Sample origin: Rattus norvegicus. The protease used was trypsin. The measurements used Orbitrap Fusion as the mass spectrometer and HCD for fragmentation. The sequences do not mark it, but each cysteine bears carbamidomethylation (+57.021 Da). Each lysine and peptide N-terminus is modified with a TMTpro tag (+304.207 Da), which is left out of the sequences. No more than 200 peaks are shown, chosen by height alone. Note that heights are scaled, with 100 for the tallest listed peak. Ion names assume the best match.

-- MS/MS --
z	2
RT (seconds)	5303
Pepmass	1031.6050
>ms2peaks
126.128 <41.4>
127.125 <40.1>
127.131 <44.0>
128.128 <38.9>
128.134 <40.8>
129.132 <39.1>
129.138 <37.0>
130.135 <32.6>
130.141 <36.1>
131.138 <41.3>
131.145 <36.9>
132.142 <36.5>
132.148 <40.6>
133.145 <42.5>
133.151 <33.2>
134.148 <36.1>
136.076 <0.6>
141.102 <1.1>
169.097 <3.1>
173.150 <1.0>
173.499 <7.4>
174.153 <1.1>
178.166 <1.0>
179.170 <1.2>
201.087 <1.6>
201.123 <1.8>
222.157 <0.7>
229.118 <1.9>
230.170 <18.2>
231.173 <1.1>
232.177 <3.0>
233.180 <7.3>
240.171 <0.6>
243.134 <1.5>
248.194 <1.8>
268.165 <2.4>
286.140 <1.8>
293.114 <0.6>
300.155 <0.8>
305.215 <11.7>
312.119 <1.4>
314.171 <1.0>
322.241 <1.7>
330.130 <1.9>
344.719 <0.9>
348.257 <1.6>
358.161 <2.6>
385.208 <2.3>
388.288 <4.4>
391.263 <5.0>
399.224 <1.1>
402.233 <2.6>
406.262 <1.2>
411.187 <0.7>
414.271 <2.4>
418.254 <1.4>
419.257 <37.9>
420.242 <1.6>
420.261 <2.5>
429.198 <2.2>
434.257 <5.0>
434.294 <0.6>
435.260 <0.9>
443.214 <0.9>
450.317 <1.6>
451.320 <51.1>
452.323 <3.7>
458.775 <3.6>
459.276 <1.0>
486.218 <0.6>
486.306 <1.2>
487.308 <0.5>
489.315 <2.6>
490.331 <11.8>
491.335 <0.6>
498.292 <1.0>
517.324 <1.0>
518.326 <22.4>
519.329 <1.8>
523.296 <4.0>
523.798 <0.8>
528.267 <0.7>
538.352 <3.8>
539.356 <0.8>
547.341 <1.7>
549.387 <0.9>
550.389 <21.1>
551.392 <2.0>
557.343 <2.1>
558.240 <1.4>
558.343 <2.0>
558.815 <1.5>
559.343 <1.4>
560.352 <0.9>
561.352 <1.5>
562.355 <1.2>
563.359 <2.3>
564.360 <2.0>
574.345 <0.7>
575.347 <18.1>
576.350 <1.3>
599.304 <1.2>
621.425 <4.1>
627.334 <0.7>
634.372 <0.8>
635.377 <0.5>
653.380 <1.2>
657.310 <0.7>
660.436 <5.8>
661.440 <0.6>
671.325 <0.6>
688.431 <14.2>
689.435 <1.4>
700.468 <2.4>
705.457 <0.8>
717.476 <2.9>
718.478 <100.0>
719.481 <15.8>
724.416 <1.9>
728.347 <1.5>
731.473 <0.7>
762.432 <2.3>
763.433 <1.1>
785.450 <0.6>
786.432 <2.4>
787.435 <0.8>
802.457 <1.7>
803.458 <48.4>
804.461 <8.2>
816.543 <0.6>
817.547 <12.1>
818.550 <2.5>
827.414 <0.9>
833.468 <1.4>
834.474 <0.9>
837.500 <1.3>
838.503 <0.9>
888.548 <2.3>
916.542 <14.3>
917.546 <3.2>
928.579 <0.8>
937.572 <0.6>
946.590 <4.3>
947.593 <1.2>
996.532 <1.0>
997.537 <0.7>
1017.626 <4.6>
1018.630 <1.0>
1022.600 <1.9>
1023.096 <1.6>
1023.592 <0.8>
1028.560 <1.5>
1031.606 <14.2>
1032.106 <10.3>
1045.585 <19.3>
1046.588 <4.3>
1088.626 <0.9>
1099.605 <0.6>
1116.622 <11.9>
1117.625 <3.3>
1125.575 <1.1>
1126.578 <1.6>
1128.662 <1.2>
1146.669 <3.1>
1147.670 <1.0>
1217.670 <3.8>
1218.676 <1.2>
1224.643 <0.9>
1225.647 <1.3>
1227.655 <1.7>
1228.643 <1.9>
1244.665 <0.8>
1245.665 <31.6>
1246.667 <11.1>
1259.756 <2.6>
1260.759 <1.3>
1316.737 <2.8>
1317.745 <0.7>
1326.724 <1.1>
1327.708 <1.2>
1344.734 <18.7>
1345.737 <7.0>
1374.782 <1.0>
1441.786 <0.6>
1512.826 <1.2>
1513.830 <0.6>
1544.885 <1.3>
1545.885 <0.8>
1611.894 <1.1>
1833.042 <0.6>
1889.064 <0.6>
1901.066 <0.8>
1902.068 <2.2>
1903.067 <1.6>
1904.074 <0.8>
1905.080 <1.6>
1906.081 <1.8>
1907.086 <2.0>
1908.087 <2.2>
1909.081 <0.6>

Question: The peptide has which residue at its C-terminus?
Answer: K = lysine.

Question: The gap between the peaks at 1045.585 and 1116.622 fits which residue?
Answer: Spacing 71.037 -> alanine (A), residue mass 71.037.

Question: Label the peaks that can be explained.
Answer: 126.128 (reporter ion) | 127.125 (reporter ion) | 127.131 (reporter ion) | 128.128 (reporter ion) | 128.134 (reporter ion) | 129.132 (reporter ion) | 129.138 (reporter ion) | 130.135 (reporter ion) | 130.141 (reporter ion) | 131.138 (reporter ion) | 131.145 (reporter ion) | 132.142 (reporter ion) | 132.148 (reporter ion) | 133.145 (reporter ion) | 133.151 (reporter ion) | 134.148 (reporter ion) | 141.102 (PA-CO internal) | 169.097 (PA internal) | 201.087 (EA internal) | 201.123 (LD-CO internal) | 229.118 (LD internal) | 243.134 (IE internal) | 268.165 (VPA internal) | 286.140 (GLD internal) | 300.155 (AEV internal) | 305.215 (whole tag) | 312.119 (EAE-H2O internal) | 314.171 (IEA internal) | 330.130 (EAE internal) | 358.161 (DIE internal) | 385.208 (VGLD internal) | 391.263 (a1) | 399.224 (GLDI internal) | 419.257 (b1) | 420.261 (b1 M+1) | 429.198 (DIEA internal) | 434.294 (y1-NH3) | 443.214 (IEAE internal) | 451.320 (y1) | 452.323 (y1 M+1) | 490.331 (a2) | 491.335 (a2 M+1) | 518.326 (b2) | 519.329 (b2 M+1) | 550.389 (y2) | 551.392 (y2 M+1) | 575.347 (b3) | 576.350 (b3 M+1) | 621.425 (y3) | 660.436 (a4) | 661.440 (a4 M+1) | 688.431 (b4) | 689.435 (b4 M+1) | 700.468 (y4-H2O) | 718.478 (y4) | 719.481 (y4 M+1) | 785.450 (b5-H2O) | 786.432 (b5-NH3) | 787.435 (b5-NH3 M+1) | 803.458 (b5) | 804.461 (b5 M+1) | 817.547 (y5) | 818.550 (y5 M+1) | 888.548 (a6) | 916.542 (b6) | 917.546 (b6 M+1) | 928.579 (y6-H2O) | 946.590 (y6) | 947.593 (y6 M+1) | 1017.626 (y7) | 1018.630 (y7 M+1) | 1022.600 (p-H2O++) | 1023.096 (p-H2O++ M+1) | 1023.592 (p-H2O++ M+2) | 1028.560 (b7-NH3) | 1031.606 (p++) | 1032.106 (p++ M+1) | 1045.585 (b7) | 1046.588 (b7 M+1) | 1088.626 (a8) | 1099.605 (b8-NH3) | 1116.622 (b8) | 1117.625 (b8 M+1) | 1128.662 (y8-H2O) | 1146.669 (y8) | 1147.670 (y8 M+1) | 1217.670 (a9) | 1218.676 (a9 M+1) | 1227.655 (b9-H2O) | 1228.643 (b9-NH3) | 1245.665 (b9) | 1246.667 (b9 M+1) | 1259.756 (y9) | 1260.759 (y9 M+1) | 1316.737 (a10) | 1317.745 (a10 M+1) | 1326.724 (b10-H2O) | 1327.708 (b10-NH3) | 1344.734 (b10) | 1345.737 (b10 M+1) | 1374.782 (y10) | 1441.786 (b11) | 1512.826 (b12) | 1513.830 (b12 M+1) | 1544.885 (y12) | 1545.885 (y12 M+1) | 1611.894 (b13)

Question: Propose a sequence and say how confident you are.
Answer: NVGLDIEAEVPAVK
Conf.: 99%

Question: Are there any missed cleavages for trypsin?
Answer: None were missed.